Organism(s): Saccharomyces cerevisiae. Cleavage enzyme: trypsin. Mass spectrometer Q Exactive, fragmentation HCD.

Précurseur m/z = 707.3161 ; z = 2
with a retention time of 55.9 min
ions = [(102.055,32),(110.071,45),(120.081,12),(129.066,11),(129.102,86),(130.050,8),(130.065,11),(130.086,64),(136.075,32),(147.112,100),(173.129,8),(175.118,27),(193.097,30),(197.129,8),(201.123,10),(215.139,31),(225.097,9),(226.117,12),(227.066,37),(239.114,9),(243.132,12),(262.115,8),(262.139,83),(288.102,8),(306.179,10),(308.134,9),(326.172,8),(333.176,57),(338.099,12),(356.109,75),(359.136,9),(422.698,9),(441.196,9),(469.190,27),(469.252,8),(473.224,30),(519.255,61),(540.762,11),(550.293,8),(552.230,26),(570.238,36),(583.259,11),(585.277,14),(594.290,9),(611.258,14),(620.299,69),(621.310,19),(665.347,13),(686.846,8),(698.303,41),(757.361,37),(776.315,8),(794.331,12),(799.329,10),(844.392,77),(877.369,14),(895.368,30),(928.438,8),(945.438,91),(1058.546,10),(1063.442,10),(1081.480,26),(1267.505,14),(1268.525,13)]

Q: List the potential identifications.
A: (-17.03)-QDELTSHTWADK (near certain)

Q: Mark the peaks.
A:
mz,ion
147.112,y1
262.139,y2
333.176,y3
519.255,y4
620.299,y5
757.361,y6
844.392,y7
422.698,y7^2+
945.438,y8
473.224,y8^2+
594.290,y10^2+
227.066,b2
356.109,b3
469.190,b4
570.238,b5
794.331,b7
895.368,b8
1267.505,b11
129.102,y1-18
130.086,y1-17
585.277,y10-18^2+
338.099,b3-18
552.230,b5-18
776.315,b7-18
877.369,b8-18
1063.442,b9-18
441.196,a4
698.303,precursor-18^2+
197.129,LT-18 internal
215.139,LT internal
225.097,SH internal
239.114,HT internal
243.132,EL internal
102.055,imm(E)
110.071,imm(H)

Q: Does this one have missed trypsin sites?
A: None present.

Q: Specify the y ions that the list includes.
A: y1, y2, y3, y4, y5, y6, y7, y8 and y10.